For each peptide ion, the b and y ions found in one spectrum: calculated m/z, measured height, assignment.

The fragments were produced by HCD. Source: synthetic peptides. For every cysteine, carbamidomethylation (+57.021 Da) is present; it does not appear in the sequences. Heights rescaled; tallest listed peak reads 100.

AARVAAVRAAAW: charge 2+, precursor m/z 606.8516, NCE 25
143.081 ... 13 = b2
205.097 ... 59 = y1
276.134 ... 48 = y2
299.183 ... 65 = b3
398.251 ... 67 = b4
418.208 ... 5 = y4
433.770 ... 16 = b9²⁺
469.288 ... 30 = b5
504.807 ... 100 = b11²⁺
535.815 ... 14 = y10²⁺
540.325 ... 6 = b6
571.333 ... 4 = y11²⁺
574.310 ... 14 = y5
639.394 ... 11 = b7
673.378 ... 11 = y6
744.415 ... 20 = y7
815.452 ... 34 = y8
914.521 ... 52 = y9

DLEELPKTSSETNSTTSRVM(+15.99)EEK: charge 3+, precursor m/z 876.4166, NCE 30
147.113 ... 13 = y1
229.118 ... 30 = b2
276.155 ... 11 = y2
358.161 ... 35 = b3
487.203 ... 50 = b4
548.769 ... 4 = y9²⁺
592.285 ... 2 = y10²⁺
600.288 ... 11 = b5
649.306 ... 2 = y11²⁺
699.830 ... 4 = y12²⁺
807.867 ... 4 = y14²⁺
851.383 ... 7 = y15²⁺
901.907 ... 17 = y16²⁺
965.955 ... 7 = y17²⁺
995.483 ... 4 = y8
1014.481 ... 100 = y18²⁺
1071.023 ... 11 = y19²⁺
1096.530 ... 4 = y9
1135.544 ... 11 = y20²⁺
1176.547 ... 4 = b21²⁺
1183.562 ... 7 = y10
1200.066 ... 7 = y21²⁺
1229.590 ... 2 = b11
1241.068 ... 2 = b22²⁺

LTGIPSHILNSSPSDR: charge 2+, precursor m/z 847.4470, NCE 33
175.119 ... 49 = y1
215.139 ... 14 = b2
272.160 ... 18 = b3
385.245 ... 5 = b4
474.231 ... 15 = y4
655.328 ... 47 = y12²⁺
706.388 ... 8 = b7
762.338 ... 18 = y7
875.422 ... 40 = y8
988.506 ... 24 = y9
1125.565 ... 5 = y10
1212.597 ... 11 = y11
1309.650 ... 100 = y12

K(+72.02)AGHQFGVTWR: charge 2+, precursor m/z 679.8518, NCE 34
175.119 ... 52 = y1
272.160 ... 13 = b2
329.182 ... 17 = b3
361.198 ... 5 = y2
462.246 ... 27 = y3
466.241 ... 26 = b4
515.765 ... 30 = y8²⁺
544.275 ... 23 = y9²⁺
579.794 ... 19 = y10²⁺
594.299 ... 18 = b5
618.336 ... 44 = y5
741.368 ... 8 = b6
765.404 ... 96 = y6
798.389 ... 5 = b7
893.463 ... 100 = y7
897.458 ... 8 = b8
998.505 ... 4 = b9
1030.522 ... 17 = y8
1087.543 ... 61 = y9
1158.580 ... 22 = y10

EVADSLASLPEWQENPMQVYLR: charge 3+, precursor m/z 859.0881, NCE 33
175.119 ... 50 = y1
229.118 ... 19 = b2
288.203 ... 13 = y2
300.155 ... 9 = b3
415.182 ... 4 = b4
451.266 ... 20 = y3
453.747 ... 12 = y7²⁺
502.214 ... 5 = b5
550.335 ... 18 = y4
678.393 ... 19 = y5
809.434 ... 16 = y6
845.406 ... 13 = y13²⁺
906.487 ... 100 = y7
1020.530 ... 52 = y8
1149.572 ... 45 = y9
1277.631 ... 23 = y10
1463.710 ... 14 = y11
1689.805 ... 13 = y13

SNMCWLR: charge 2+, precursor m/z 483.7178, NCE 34
175.119 ... 64 = y1
202.082 ... 53 = b2
288.203 ... 18 = y2
333.123 ... 18 = b3
383.180 ... 3 = y5²⁺
440.202 ... 4 = y6²⁺
474.282 ... 68 = y3
634.313 ... 100 = y4
765.353 ... 79 = y5
879.396 ... 6 = y6

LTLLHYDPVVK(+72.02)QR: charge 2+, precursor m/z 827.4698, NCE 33
175.119 ... 18 = y1
215.139 ... 11 = b2
303.178 ... 3 = y2
328.223 ... 9 = b3
441.307 ... 3 = b4
503.294 ... 5 = y3
578.366 ... 10 = b5
602.362 ... 4 = y4
607.320 ... 24 = y9²⁺
663.862 ... 4 = y10²⁺
701.430 ... 2 = y5
720.404 ... 2 = y11²⁺
741.429 ... 5 = b6
770.928 ... 2 = y12²⁺
798.483 ... 100 = y6
856.456 ... 7 = b7
913.510 ... 31 = y7
1076.573 ... 50 = y8
1151.646 ... 2 = b10
1213.632 ... 34 = y9
1326.716 ... 4 = y10
1439.801 ... 1 = y11

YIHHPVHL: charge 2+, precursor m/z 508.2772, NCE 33
132.102 ... 33 = y1
269.161 ... 100 = y2
368.229 ... 21 = y3
370.204 ... 54 = y6²⁺
414.214 ... 52 = b3
465.282 ... 62 = y4
551.273 ... 18 = b4
602.341 ... 21 = y5
739.400 ... 24 = y6
747.394 ... 32 = b6

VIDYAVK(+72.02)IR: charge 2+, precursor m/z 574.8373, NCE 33
175.119 ... 14 = y1
213.160 ... 12 = b2
288.203 ... 5 = y2
328.187 ... 12 = b3
488.319 ... 10 = y3
587.388 ... 18 = y4
658.425 ... 24 = y5
821.488 ... 31 = y6
936.515 ... 100 = y7
1049.599 ... 8 = y8

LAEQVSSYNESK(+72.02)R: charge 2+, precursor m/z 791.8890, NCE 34
175.119 ... 12 = y1
185.128 ... 22 = b2
314.171 ... 9 = b3
442.230 ... 11 = b4
462.267 ... 8 = y3
541.298 ... 2 = b5
591.310 ... 9 = y4
705.353 ... 13 = y5
868.416 ... 16 = y6
955.448 ... 28 = y7
1042.480 ... 100 = y8
1141.548 ... 40 = y9
1269.607 ... 12 = y10
1398.650 ... 4 = y11

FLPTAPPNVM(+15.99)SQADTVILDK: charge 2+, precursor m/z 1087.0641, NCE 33
147.113 ... 24 = y1
262.140 ... 70 = y2
358.213 ... 24 = b3
375.224 ... 65 = y3
488.308 ... 58 = y4
530.297 ... 4 = b5
724.403 ... 6 = b7
1299.640 ... 77 = b12
1485.704 ... 100 = b14
1685.820 ... 16 = b16
1912.969 ... 47 = y18

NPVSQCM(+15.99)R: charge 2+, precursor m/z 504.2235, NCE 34
175.119 ... 90 = y1
212.103 ... 79 = b2
305.625 ... 89 = y4²⁺
311.171 ... 100 = b3
322.154 ... 28 = y2

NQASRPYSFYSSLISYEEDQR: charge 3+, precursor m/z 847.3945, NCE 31
175.119 ... 9 = y1
243.109 ... 19 = b2
303.178 ... 57 = y2
314.146 ... 7 = b3
401.178 ... 2 = b4
418.204 ... 7 = y3
520.238 ... 2 = y8²⁺
526.251 ... 13 = b9²⁺
547.247 ... 13 = y4
557.279 ... 11 = b5
607.783 ... 18 = b10²⁺
651.299 ... 6 = b11²⁺
676.290 ... 24 = y5
817.395 ... 5 = b7
904.427 ... 10 = b8
926.385 ... 100 = y7
1039.469 ... 56 = y8
1051.496 ... 24 = b9
1149.537 ... 3 = y19²⁺
1152.553 ... 8 = y9
1214.559 ... 10 = b10
1239.585 ... 7 = y10
1301.591 ... 2 = b11
1326.617 ... 6 = y11
1388.623 ... 5 = b12
1489.681 ... 2 = y12
1501.707 ... 5 = b13

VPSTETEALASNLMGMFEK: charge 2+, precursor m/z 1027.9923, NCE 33
147.113 ... 25 = y1
197.128 ... 29 = b2
276.155 ... 18 = y2
284.160 ... 13 = b3
385.208 ... 6 = b4
423.224 ... 44 = y3
514.251 ... 13 = b5
554.264 ... 18 = y4
611.286 ... 71 = y5
615.298 ... 11 = b6
742.326 ... 44 = y6
744.341 ... 9 = b7
815.378 ... 20 = b8
855.410 ... 31 = y7
928.462 ... 13 = b9
969.453 ... 32 = y8
978.458 ... 13 = y18²⁺
999.499 ... 7 = b10
1056.485 ... 70 = y9
1127.522 ... 100 = y10
1240.606 ... 66 = y11
1311.644 ... 64 = y12
1440.686 ... 39 = y13
1541.734 ... 51 = y14
1670.776 ... 16 = y15
1771.824 ... 9 = y16
1858.856 ... 20 = y17